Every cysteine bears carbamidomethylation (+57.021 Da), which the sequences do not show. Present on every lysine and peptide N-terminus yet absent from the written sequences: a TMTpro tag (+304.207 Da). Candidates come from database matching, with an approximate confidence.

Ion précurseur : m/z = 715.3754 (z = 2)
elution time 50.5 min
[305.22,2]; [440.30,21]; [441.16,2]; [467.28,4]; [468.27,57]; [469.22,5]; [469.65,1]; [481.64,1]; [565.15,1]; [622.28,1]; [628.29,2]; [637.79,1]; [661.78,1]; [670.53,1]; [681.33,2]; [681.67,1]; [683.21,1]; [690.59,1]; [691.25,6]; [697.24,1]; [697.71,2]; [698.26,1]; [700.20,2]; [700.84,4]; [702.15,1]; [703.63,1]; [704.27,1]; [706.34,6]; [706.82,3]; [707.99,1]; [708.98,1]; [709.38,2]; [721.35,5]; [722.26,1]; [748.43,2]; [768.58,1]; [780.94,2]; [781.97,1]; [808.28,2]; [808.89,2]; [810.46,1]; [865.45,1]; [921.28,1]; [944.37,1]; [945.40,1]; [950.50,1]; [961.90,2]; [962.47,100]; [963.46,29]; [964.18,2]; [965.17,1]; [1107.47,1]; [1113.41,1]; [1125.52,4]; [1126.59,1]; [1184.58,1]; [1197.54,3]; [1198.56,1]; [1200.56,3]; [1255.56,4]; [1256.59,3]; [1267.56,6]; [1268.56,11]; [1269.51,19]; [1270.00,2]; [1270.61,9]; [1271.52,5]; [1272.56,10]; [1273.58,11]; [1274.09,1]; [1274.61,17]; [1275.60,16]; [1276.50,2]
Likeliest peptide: YPGSPGSYAAR (99%)
Modified residues: only the fixed ones
Calculated mass: 1428.7322 Da
Bonds covered: 3 of 10
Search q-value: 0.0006
Protein: Glutaminyl-peptide cyclotransferase (QPCT, G7N9U7)
Residues the ladder does not order: P2-S4, P5-A10
Interpreted peaks:
mz,ion
440.30,a1
468.27,b1
469.22,b1 isotope
691.25,b4-H2O
706.34,parent-H2O^2
709.38,b4
721.35,y7
722.26,y7 isotope
962.47,y10
963.46,y10 isotope
1255.56,b10
1256.59,b10 isotope

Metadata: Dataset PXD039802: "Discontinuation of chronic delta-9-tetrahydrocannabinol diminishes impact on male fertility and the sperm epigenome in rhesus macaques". Sample source (organism): Macaca mulatta. Adult male rhesus macaques consumed daily THC edibles with stepwise dose increases, then stopped THC; each animal served as its own control. Seminal fluid was sampled before THC, at moderate and heavy THC doses, and after discontinuation, and compared by TMT quantitative proteomics. Experimental condition: run type: fraction series; material: seminal fluid; mixed conditions: pre-THC, moderate THC, heavy THC and post-discontinuation samples plus pooled reference. The protease here was trypsin. Acquisition instrument: Orbitrap Fusion. Fragment m/z values are accurate only to about 0.5.